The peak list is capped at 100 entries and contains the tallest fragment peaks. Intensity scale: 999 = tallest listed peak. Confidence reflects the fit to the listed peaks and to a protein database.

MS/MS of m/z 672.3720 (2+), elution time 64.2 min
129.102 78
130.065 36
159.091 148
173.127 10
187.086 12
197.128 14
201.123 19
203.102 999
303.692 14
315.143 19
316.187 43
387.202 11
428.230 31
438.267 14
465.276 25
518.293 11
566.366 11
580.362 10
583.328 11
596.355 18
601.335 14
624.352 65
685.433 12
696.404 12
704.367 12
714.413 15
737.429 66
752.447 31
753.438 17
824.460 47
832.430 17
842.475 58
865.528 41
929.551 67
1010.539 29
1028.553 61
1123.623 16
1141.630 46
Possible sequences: {"EFKPVIGAWLPS": "strong, 90%"}
Chemical formula: C66H98N14O16 | Monoisotopic mass: 1342.7285 Da | Error: +0.7 ppm | Share of listed intensity explained: 77% | Bond coverage: 5 of 11 | From protein: YCII-related domain-containing protein (RAM_46770, A0A9R0UEB4) | Protein positions: 81-92 | Order not fixed by the main ion series: E1-V5, G7-A8, P11-S12
Peak labels:
  159.09 immonium W
  197.13 int. PV
  203.10 y2
  315.14 int. GAW
  316.19 y3
  387.20 b3-H2O
  428.23 int. IGAW
  438.27 int. PVIGA
  583.33 b5-H2O
  601.34 b5
  624.35 int. PVIGAW
  696.40 b6-H2O
  714.41 b6
  753.44 b7-H2O
  824.46 b8-H2O
  842.48 b8
  1010.54 b9-H2O
  1028.55 b9
  1123.62 b10-H2O
  1141.63 b10

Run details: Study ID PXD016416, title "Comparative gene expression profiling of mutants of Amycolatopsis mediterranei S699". Organism: Amycolatopsis mediterranei S699. Recorded for this sample: material: cells. Protein digestion was performed with trypsin. Spectra from Q Exactive.